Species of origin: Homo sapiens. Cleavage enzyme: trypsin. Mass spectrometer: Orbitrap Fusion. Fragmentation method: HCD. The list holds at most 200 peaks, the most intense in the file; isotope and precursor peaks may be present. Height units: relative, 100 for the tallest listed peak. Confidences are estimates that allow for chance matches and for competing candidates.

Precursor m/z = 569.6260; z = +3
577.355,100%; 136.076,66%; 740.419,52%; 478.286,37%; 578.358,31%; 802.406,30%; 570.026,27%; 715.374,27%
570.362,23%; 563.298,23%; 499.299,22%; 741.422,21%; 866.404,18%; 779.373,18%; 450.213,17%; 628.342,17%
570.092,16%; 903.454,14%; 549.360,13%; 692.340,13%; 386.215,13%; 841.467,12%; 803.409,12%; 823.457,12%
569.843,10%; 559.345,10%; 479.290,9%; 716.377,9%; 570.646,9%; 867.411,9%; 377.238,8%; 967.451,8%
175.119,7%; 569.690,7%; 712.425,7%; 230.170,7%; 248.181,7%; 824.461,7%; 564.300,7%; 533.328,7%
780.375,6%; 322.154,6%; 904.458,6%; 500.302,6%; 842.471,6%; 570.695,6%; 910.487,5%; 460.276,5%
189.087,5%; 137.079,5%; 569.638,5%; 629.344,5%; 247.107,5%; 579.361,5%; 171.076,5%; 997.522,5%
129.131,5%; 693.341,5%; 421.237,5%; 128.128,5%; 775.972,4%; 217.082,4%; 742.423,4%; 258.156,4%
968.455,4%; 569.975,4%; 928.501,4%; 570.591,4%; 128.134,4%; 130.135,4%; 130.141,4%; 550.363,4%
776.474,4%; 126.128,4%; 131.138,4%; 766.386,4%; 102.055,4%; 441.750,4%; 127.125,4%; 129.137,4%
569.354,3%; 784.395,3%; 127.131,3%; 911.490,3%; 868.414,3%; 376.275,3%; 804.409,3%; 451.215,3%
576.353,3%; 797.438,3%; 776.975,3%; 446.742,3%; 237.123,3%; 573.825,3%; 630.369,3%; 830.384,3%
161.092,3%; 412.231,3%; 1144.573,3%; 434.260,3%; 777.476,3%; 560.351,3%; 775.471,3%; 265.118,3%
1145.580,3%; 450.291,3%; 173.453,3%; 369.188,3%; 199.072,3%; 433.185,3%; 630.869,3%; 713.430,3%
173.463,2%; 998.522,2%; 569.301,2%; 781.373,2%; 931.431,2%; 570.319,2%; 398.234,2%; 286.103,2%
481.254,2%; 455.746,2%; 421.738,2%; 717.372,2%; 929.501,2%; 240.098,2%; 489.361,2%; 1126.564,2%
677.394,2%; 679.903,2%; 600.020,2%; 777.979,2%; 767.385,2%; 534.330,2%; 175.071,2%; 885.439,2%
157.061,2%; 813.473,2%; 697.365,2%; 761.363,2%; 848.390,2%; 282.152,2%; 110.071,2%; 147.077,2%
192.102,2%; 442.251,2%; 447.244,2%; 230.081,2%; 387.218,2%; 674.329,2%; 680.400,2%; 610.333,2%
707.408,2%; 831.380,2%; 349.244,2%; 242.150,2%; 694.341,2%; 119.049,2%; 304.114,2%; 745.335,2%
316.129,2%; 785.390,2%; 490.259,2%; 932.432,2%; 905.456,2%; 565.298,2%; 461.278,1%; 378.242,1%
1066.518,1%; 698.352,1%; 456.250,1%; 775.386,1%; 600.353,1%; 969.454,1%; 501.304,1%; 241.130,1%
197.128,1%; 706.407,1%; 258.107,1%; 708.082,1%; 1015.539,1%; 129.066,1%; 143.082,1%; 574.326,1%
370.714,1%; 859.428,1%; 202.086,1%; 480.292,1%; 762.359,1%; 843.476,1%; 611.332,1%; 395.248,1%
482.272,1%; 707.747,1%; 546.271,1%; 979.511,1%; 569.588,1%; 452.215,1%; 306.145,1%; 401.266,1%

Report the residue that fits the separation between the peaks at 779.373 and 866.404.
Peak-to-peak difference 87.031; matches serine (S), residue mass 87.032.

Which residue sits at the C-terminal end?
Residue: arginine (R).

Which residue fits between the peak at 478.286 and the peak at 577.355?
The distance between the peaks is 99.069, which fits the residue mass of valine (V), 99.068.

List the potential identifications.
[+229.1629]-FTVYTSSELQM[+15.9949]R [firm, 99%]

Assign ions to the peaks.
577.355 -> b3, 136.076 -> Y immonium, 740.419 -> b4, 478.286 -> b2, 578.358 -> b3 isotope, 802.406 -> y7-CH4SO, 715.374 -> y6-CH4SO, 563.298 -> y4, 499.299 -> y4-CH4SO, 741.422 -> b4 isotope, 866.404 -> y7, 779.373 -> y6, 450.213 -> y3, 628.342 -> y5-CH4SO, 903.454 -> y8-CH4SO, 549.360 -> a3, 692.340 -> y5, 386.215 -> y3-CH4SO, 841.467 -> b5, 803.409 -> y7-CH4SO isotope, 823.457 -> b5-H2O, 559.345 -> b3-H2O, 479.290 -> b2 isotope, 716.377 -> y6-CH4SO isotope, 867.411 -> y7 isotope, 377.238 -> b1, 967.451 -> y8, 175.119 -> y1, 712.425 -> a4, 230.170 -> tag ion, 824.461 -> b5-H2O isotope, 564.300 -> y4 isotope, 780.375 -> y6 isotope, 322.154 -> y2, 904.458 -> y8-CH4SO isotope, 500.302 -> y4-CH4SO isotope, 842.471 -> b5 isotope, 910.487 -> b6-H2O, 460.276 -> b2-H2O, 189.087 -> internal TS, 137.079 -> Y immonium isotope, 629.344 -> y5-CH4SO isotope, 247.107 -> internal YT-H2O, 579.361 -> b3 2nd isotope, 171.076 -> internal TS-H2O, 997.522 -> b7-H2O, 129.131 -> tag reporter, 693.341 -> y5 isotope, 128.128 -> tag reporter, 217.082 -> internal SE, 742.423 -> b4 2nd isotope, 258.156 -> y2-CH4SO, 968.455 -> y8 isotope, 928.501 -> b6, 128.134 -> tag reporter, 130.135 -> tag reporter, 130.141 -> tag reporter, 550.363 -> a3 isotope, 126.128 -> tag reporter, 131.138 -> tag reporter, 102.055 -> E immonium, 127.125 -> tag reporter, 129.137 -> tag reporter, 127.131 -> tag reporter, 911.490 -> b6-H2O isotope, 868.414 -> y7 2nd isotope, 804.409 -> y7-CH4SO 2nd isotope, 451.215 -> y3 isotope, 237.123 -> internal YT-CO, 161.092 -> internal TS-CO, 1144.573 -> b8, 560.351 -> b3-H2O isotope, 265.118 -> internal YT, 1145.580 -> b8 isotope, 450.291 -> a2, 199.072 -> internal SE-H2O, 433.185 -> y3-NH3, 713.430 -> a4 isotope, 998.522 -> b7-H2O isotope, 781.373 -> y6 2nd isotope, 286.103 -> internal SSE-H2O, 929.501 -> b6 isotope, 1126.564 -> b8-H2O, 175.071 -> internal SS, 157.061 -> internal SS-H2O, 813.473 -> a5, 761.363 -> y6-H2O, 848.390 -> y7-H2O, 282.152 -> y4 2+, 147.077 -> internal SS-CO, 387.218 -> y3-CH4SO isotope, 674.329 -> y5-H2O, 349.244 -> a1, 242.150 -> internal LQ, 694.341 -> y5 2nd isotope, 304.114 -> internal SSE, 905.456 -> y8-CH4SO 2nd isotope, 461.278 -> b2-H2O isotope, 378.242 -> b1 isotope, 1066.518 -> y9-CH4SO, 969.454 -> y8 2nd isotope, 501.304 -> y4-CH4SO 2nd isotope, 1015.539 -> b7, 480.292 -> b2 2nd isotope, 843.476 -> b5 2nd isotope, 546.271 -> y4-NH3, 452.215 -> y3 2nd isotope

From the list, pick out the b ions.
b1, b2, b3, b4, b5, b6, b7 and b8.

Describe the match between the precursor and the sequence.
Theory gives m/z 569.6255; the error is then +0.8 ppm.